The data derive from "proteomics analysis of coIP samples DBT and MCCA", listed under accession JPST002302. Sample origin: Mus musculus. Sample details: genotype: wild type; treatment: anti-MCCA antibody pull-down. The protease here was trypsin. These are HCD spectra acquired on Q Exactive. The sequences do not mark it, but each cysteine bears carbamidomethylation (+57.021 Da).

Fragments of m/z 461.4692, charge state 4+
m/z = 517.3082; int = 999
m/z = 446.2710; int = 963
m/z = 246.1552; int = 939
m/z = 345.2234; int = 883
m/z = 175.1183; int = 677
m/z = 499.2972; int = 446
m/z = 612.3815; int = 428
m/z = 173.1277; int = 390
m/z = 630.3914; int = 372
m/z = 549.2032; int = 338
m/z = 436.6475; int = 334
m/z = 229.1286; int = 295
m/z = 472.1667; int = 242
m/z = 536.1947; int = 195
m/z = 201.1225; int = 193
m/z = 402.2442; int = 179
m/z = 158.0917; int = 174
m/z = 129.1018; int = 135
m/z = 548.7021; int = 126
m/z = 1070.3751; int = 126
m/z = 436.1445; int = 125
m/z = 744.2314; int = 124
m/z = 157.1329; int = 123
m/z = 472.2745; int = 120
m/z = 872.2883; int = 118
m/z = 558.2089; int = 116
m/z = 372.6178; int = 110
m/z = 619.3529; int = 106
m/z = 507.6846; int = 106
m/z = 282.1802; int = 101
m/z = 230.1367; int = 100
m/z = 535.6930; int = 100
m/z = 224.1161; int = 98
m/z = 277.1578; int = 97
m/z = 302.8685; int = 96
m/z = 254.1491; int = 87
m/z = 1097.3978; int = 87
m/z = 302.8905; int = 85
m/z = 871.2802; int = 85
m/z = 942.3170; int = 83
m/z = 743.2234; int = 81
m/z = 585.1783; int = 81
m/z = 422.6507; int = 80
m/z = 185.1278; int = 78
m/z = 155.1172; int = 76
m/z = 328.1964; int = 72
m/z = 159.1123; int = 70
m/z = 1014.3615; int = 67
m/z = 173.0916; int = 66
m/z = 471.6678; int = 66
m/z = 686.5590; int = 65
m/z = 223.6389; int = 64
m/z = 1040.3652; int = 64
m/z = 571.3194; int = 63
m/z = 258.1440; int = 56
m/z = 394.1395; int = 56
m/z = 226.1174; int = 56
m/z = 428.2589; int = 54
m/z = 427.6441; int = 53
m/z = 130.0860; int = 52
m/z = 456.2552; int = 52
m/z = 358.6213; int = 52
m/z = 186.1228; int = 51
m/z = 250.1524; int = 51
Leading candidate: ISVM(ox)GGEQAATVLATVAR + an iron(III) ion in place of three protons (+52.911 Da) (site open)
Probability correct: 90%
Close rivals: none found
Source protein: Methylcrotonoyl-CoA carboxylase beta chain, mitochondrial (Mccc2, Q3ULD5)
Position in protein: 470-487
Protein's organism: Mus musculus
Fragment annotation: 175.1183 is y1, 246.1552 is y2, 345.2234 is y3, 446.2710 is y4, 223.6389 is y4^2, 517.3082 is y5, 630.3914 is y6, 201.1225 is b2, 743.2234 is b7, 871.2802 is b8, 942.3170 is b9, 158.0917 is y1-NH3, 229.1286 is y2-NH3, 328.1964 is y3-NH3, 428.2589 is y4-H2O, 499.2972 is y5-H2O, 250.1524 is y5-H2O^2, 612.3815 is y6-H2O, 282.1802 is b3-H2O, 173.1277 is a2, 157.1329 is internal LA-CO, 173.0916 is internal AT, 185.1278 is internal LA